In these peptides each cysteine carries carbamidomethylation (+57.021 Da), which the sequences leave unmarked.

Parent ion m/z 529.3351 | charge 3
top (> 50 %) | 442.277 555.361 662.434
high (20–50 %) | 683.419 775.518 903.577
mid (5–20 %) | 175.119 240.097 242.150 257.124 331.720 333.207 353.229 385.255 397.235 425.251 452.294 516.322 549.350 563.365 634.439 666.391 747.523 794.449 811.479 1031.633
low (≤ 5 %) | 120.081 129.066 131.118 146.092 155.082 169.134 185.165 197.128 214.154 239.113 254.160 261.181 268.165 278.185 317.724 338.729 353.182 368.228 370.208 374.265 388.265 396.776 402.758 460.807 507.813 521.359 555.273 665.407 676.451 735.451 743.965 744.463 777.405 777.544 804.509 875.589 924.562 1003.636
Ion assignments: 175.119: y1 +R; 385.255: y3 +PL; 442.277: y4 +G; 555.361: y5 +I; 278.185: y5^2; 683.419: y6 +Q; 811.479: y7 +Q; 924.562: y8 +L; 743.965: y13^2; 197.128: b2 +VP; 353.229: b3 +R; 549.350: b5 +PV; 662.434: b6 +L; 331.720: b6^2; 775.518: b7 +L; 388.265: b7^2; 903.577: b8 +Q; 452.294: b8^2; 1031.633: b9 +Q; 516.322: b9^2; 368.228: y3-NH3; 425.251: y4-NH3; 666.391: y6-NH3; 794.449: y7-NH3; 735.451: y13-NH3^2; 507.813: b9-NH3^2; 169.134: a2; 521.359: a5; 634.439: a6; 747.523: a7; 1003.636: a9; 155.082: int(GP); 214.154: int(LQ-CO); 242.150: int(LQ); 254.160: int(PR); 257.124: int(QQ); 268.165: int(IGP); 370.208: int(LQQ); 563.365: int(PRPVL); 676.451: int(PRPVLL); 744.463: y13^2+i
Matches:
* VPRPVLLQQIGPLR (confidence 0.99)
Modifications: none
Elemental formula: C73H128N22O17
Error: +0.4 ppm
Bonds covered: 11 of 13

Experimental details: The digestion used trypsin. The mass spectrometer used was Q Exactive, with HCD as the fragmentation method.